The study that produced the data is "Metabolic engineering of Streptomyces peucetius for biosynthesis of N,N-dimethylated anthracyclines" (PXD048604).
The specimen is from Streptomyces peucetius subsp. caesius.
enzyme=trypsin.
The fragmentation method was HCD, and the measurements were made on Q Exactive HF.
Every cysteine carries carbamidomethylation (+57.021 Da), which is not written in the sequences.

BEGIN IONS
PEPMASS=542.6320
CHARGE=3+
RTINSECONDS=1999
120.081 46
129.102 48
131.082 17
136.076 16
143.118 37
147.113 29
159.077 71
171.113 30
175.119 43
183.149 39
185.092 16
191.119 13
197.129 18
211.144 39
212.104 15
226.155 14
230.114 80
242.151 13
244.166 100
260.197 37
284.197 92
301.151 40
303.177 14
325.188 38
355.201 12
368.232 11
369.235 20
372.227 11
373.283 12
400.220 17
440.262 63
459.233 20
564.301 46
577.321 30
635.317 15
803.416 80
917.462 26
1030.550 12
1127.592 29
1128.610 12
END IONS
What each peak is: y1 +R (175.12); y4 +PPA (440.26); y5 +H (577.32); y7 +PE (803.42); y8 +N (917.46); y8++ (459.23); y9 +L (1030.55); y10 +P (1127.59); y10++ (564.30); b2 +TG (159.08); b3 +A (230.11); b4 +A (301.15); b5 +V (400.22); b3-H2O (212.10); a2 (131.08); a5 (372.23); AV-CO internal (143.12); AV internal (171.11); PL-CO internal (183.15); VP internal (197.13); PL internal (211.14); AAV internal (242.15); PLN internal (325.19)
Best match: TGAAVVPLNPEHPPAR
Reliability: 0.99
Modified residues: none
Elemental formula: C72H116N22O21
Error: +3.5 ppm
From protein: Amino acid adenylation domain-containing protein (OGH68_34520, A0ABY6IGD4)
Taxon: Streptomyces peucetius
Order taken from the database: T1-G2, P10-E11, P13-A15